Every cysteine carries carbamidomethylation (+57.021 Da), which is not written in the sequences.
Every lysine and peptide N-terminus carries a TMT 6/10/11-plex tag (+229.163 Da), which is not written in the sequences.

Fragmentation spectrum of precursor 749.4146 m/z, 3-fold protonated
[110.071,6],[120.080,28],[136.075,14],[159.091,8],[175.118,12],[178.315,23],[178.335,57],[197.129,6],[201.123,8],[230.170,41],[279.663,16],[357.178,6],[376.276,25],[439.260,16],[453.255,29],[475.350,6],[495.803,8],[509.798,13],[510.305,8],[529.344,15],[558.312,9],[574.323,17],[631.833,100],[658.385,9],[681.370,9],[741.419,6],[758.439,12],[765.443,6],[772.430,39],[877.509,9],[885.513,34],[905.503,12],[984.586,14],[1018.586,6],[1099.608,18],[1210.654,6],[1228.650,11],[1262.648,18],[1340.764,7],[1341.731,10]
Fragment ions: 175.118 is y1 +R, 529.344 is y4 +IQL, 658.385 is y5 +E, 772.430 is y6 +N, 885.513 is y7 +L, 984.586 is y8 +V, 1099.608 is y9 +D, 1228.650 is y10 +E, 1341.731 is y11 +L, 558.312 is b3 +RGD, 279.663 is b3++, 758.439 is b5 +VT, 905.503 is b6 +F, 453.255 is b6++, 1018.586 is b7 +L, 509.798 is b7++, 574.323 is b8++ +E, 1262.648 is b9 +D, 631.833 is b9++, 681.370 is b10++ +V, 1210.654 is y10-H2O, 877.509 is a6, 201.123 is internal VT, 357.178 is internal LNE, 120.080 is Imm-F, 230.170 is tag ion
Best candidate: RGDVTFLEDVLNEIQLR
Conf.: confident
Modified residues: only the fixed ones
Molecular formula: C96[13C]4H165N26[15N]O31
Monoisotopic mass: 2245.2269 Da
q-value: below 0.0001
Protein: Probable arginine--tRNA ligase, mitochondrial (RARS2, Q5T160)
Taxon: Homo sapiens
Neutral mass: 2245.222 Da
Order not fixed by the main ion series: R1-D3, V4-T5, I14-L16

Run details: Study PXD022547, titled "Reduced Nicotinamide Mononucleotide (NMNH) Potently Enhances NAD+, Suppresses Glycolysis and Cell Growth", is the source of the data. Derived from Homo sapiens. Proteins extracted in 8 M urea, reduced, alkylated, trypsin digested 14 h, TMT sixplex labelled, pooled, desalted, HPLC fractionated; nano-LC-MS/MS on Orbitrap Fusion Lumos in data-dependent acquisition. Sample conditions: material: cultured cells. Proteins were subjected to digestion with trypsin. Tandem mass spectra were obtained on Orbitrap Fusion Lumos by means of HCD fragmentation.